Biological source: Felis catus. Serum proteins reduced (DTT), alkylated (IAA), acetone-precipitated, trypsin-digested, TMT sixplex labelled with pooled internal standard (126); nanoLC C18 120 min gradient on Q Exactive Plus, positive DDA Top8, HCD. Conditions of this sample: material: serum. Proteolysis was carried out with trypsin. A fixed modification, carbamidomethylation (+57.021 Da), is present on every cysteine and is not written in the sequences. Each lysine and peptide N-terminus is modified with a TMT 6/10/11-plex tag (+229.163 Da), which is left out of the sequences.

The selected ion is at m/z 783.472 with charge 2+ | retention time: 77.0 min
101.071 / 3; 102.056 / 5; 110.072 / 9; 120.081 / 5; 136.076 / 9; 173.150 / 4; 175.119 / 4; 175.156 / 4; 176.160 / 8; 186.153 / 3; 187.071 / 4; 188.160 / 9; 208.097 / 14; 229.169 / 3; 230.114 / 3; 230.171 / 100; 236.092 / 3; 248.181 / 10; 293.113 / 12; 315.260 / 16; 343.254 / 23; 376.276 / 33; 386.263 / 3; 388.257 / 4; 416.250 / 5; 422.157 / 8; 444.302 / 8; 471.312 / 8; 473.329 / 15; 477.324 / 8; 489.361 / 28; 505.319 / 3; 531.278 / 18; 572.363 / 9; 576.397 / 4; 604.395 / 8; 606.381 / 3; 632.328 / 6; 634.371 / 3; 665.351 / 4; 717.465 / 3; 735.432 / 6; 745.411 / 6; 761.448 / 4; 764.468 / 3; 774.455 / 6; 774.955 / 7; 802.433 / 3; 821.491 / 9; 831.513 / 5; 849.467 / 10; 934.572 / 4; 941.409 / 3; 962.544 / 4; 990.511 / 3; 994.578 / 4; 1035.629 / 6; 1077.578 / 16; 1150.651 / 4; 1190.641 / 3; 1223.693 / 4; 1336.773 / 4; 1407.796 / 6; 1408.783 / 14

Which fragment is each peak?
y1: 376.276
y2: 489.361
y3: 604.395
y4: 717.465
y5: 831.513
y6: 994.578
y8: 1223.693
b1: 343.254
b2: 444.302
b3: 572.363
b4: 735.432
b5: 849.467
b6: 962.544
b7: 1077.578
a1: 315.260
parent-H2O²⁺: 774.455
parent-NH3²⁺: 774.955
immonium Q: 101.071
immonium Y: 136.076
intact tag: 230.171

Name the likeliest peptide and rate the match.
LTQYNIDIK (0.99)

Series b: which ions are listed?
b1, b2, b3, b4, b5, b6 and b7.

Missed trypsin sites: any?
None were missed.

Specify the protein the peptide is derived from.
Inter-alpha-trypsin inhibitor heavy chain H1 (ITIH1, A0ABI8AD18), residues 171 to 179.

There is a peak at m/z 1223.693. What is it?
The signal at m/z 1223.693 is annotated y8: the last 8 residues (TQYNIDIK), charge 1+.